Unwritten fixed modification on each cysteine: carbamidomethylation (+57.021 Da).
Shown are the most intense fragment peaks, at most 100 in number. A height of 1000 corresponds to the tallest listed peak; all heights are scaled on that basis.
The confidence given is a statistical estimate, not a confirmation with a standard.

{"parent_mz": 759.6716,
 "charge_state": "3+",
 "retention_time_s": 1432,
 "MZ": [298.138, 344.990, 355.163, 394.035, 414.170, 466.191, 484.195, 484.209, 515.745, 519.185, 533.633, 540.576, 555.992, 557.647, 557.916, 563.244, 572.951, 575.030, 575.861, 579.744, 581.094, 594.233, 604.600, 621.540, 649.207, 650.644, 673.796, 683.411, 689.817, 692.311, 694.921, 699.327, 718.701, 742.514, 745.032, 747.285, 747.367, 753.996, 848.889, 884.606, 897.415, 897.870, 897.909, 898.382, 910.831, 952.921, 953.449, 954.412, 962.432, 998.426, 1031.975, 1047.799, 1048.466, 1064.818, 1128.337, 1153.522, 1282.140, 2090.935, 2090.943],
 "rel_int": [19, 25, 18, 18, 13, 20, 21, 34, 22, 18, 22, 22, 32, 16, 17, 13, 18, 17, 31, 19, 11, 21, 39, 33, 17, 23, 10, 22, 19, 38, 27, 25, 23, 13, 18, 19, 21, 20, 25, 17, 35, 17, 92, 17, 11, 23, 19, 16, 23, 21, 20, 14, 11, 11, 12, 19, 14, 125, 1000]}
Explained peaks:
355.163 b4
466.191 b5-H2O
484.209 b5
563.244 y5
747.367 y7
753.996 precursor-NH3(3+)
848.889 y15(2+)
897.415 y16(2+)
952.921 y17-H2O(2+)
2090.943 y19
Candidates, best first:
- GEPAEPGFDHSKYDAIGESDR | probable, 90%
Modified residues: none; Chemical formula: C97H141N27O37; Precursor mass error: -2.3 ppm; Matched intensity: 51%; Cleavages seen: 6 of 20; Observed mass: 2275.993 Da

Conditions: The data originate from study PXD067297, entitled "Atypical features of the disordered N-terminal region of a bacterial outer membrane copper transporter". The sample is from Caulobacter vibrioides NA1000. Sample details: strain: NA1000; medium: PYE. Proteins were subjected to digestion with trypsin. What were the spectra measured on? timsTOF Pro.